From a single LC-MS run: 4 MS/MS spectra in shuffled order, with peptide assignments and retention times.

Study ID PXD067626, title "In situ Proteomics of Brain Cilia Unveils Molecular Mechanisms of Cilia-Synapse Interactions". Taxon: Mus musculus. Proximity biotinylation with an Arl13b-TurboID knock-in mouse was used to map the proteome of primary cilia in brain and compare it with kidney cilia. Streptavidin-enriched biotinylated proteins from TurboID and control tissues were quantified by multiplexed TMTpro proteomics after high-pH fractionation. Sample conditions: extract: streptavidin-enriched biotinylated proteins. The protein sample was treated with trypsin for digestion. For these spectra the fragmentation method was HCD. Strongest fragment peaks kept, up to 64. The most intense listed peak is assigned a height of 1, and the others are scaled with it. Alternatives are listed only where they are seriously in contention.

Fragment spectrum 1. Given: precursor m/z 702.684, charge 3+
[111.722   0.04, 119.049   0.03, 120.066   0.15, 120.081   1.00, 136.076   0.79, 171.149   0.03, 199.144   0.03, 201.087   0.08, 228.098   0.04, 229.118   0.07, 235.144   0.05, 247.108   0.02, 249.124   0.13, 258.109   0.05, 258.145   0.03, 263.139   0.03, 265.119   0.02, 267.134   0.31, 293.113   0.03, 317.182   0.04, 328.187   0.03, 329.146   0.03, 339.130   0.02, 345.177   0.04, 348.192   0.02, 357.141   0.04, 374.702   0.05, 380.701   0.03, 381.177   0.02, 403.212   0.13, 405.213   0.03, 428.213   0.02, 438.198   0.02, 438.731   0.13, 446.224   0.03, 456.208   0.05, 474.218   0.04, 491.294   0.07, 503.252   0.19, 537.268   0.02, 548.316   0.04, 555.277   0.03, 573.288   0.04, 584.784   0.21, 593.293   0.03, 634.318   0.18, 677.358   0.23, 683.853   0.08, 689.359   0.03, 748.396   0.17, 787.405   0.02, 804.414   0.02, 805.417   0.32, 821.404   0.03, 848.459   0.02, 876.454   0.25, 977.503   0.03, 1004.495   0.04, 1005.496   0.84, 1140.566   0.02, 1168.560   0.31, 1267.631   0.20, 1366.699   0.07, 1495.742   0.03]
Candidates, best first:
* [TMTpro]-WGEAGAEYVVESTGVFT - 99%
Marked peaks: 120.066 [y1], 267.134 [y2], 491.294 [b1], 548.316 [b2], 677.358 [b3], 748.396 [b4], 805.417 [b5], 876.454 [b6], 1005.496 [b7], 1168.560 [b8], 1267.631 [b9], 1366.699 [b10], 1495.742 [b11], 249.124 [y2-H2O], 348.192 [y3-H2O], 405.213 [y4-H2O], 593.293 [y6-H2O], 821.404 [y8-H2O], 787.405 [b5-H2O], 848.459 [a6], 977.503 [a7], 1140.566 [a8], 171.149 [internal VV-CO], 199.144 [internal VV], 201.087 [internal EA], 229.118 [internal VE], 235.144 [internal YV-CO], 258.109 [internal GEA], 258.145 [internal TGV], 263.139 [internal YV], 265.119 [internal EY-CO], 293.113 [internal EY], 328.187 [internal VVE], 329.146 [internal EAGA], 345.177 [internal STGV], 120.081 [F immonium], 136.076 [Y immonium]
Eluted at 76.9 min

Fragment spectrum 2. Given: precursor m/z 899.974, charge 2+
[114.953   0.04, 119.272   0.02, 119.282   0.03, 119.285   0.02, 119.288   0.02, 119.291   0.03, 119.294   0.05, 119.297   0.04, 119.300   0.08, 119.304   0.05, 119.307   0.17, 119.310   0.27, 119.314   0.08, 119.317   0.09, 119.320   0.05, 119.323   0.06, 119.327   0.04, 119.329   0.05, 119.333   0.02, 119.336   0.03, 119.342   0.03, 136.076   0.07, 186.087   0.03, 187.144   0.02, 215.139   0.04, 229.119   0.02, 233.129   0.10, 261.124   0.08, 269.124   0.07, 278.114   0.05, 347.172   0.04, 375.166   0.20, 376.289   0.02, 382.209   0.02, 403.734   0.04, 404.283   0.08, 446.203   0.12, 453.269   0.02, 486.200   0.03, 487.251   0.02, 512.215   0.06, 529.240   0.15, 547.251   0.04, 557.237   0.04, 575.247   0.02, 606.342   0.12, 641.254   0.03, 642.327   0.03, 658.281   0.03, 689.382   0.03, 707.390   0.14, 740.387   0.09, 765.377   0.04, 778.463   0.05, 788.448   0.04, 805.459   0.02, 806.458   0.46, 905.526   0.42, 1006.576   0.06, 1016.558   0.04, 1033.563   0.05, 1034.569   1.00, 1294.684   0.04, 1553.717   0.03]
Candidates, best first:
* [TMTpro]-VSDTVVEPYNATLS - 99%
Marked peaks: 765.377 [y7], 404.283 [b1], 606.342 [b3], 707.390 [b4], 806.458 [b5], 905.526 [b6], 1034.569 [b7], 1294.684 [b9], 487.251 [y5-H2O], 689.382 [b4-H2O], 788.448 [b5-H2O], 1016.558 [b7-H2O], 376.289 [a1], 778.463 [a5], 1006.576 [a7], 186.087 [internal NA], 187.144 [internal TL-CO], 215.139 [internal TL], 229.119 [internal VE], 233.129 [internal PY-CO], 261.124 [internal PY], 278.114 [internal YN], 375.166 [internal PYN], 446.203 [internal PYNA], 547.251 [internal PYNAT], 136.076 [Y immonium]
Eluted at 56.9 min

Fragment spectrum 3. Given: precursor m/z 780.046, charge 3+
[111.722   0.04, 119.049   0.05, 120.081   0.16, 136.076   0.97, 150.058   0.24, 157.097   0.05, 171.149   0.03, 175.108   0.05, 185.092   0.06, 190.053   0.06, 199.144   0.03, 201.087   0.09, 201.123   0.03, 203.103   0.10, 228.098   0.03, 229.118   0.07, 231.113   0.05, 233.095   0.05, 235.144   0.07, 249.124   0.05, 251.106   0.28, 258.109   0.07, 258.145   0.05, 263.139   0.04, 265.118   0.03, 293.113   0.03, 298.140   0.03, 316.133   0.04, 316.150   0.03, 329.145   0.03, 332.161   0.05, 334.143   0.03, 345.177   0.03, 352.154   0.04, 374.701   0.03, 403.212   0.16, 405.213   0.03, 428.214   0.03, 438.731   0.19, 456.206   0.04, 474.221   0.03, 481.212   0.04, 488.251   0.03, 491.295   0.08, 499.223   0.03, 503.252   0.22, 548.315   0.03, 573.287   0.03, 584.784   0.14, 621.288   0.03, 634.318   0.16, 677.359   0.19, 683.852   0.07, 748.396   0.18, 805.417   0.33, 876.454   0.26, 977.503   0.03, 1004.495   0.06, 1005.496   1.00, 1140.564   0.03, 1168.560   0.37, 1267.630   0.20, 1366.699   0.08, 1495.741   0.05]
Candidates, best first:
* [TMTpro]-WGEAGAEYVVESTGVFTTM - 99%
Marked peaks: 150.058 [y1], 251.106 [y2], 352.154 [y3], 499.223 [y4], 491.295 [b1], 548.315 [b2], 677.359 [b3], 748.396 [b4], 805.417 [b5], 876.454 [b6], 1005.496 [b7], 1168.560 [b8], 1267.630 [b9], 1366.699 [b10], 1495.741 [b11], 233.095 [y2-H2O], 334.143 [y3-H2O], 481.212 [y4-H2O], 977.503 [a7], 1140.564 [a8], 157.097 [internal GV], 171.149 [internal VV-CO], 175.108 [internal TT-CO], 185.092 [internal TT-H2O], 199.144 [internal VV], 201.087 [internal EA], 201.123 [internal VE-CO], 203.103 [internal TT], 229.118 [internal VE], 231.113 [internal FT-H2O], 235.144 [internal YV-CO], 249.124 [internal FT], 258.109 [internal GEA], 258.145 [internal TGV], 263.139 [internal YV], 265.118 [internal EY-CO], 293.113 [internal EY], 298.140 [internal VES-H2O], 316.150 [internal VES], 329.145 [internal EAGA], 345.177 [internal STGV], 405.213 [internal TGVF], 120.081 [F immonium], 136.076 [Y immonium]
Eluted at 79.0 min

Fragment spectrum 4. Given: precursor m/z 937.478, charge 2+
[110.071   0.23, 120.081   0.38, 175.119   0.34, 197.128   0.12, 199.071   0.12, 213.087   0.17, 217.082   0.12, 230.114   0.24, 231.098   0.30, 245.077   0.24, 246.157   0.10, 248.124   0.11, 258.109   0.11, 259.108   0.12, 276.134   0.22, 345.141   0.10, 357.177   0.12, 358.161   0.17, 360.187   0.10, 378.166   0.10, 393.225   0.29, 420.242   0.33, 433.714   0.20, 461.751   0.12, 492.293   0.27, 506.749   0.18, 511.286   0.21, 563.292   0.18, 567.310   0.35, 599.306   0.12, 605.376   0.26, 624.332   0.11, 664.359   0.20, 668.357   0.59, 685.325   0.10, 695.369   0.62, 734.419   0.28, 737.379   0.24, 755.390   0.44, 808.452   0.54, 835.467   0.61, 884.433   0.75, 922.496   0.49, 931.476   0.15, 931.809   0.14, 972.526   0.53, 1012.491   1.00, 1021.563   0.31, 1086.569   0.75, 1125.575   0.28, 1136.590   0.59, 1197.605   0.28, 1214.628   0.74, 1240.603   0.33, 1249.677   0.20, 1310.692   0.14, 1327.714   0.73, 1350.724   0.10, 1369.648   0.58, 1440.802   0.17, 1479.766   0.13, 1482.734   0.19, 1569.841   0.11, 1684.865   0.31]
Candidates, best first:
* [TMTpro]-FDGALNVDLTEFQT - 99%
Marked peaks: 248.124 [y2], 567.310 [b2], 624.332 [b3], 695.369 [b4], 808.452 [b5], 922.496 [b6], 1021.563 [b7], 1136.590 [b8], 1249.677 [b9], 1350.724 [b10], 1479.766 [b11], 230.114 [y2-H2O], 231.098 [y2-NH3], 378.166 [y3-NH3], 357.177 [internal DGAL], 120.081 [F immonium]
Eluted at 76.8 min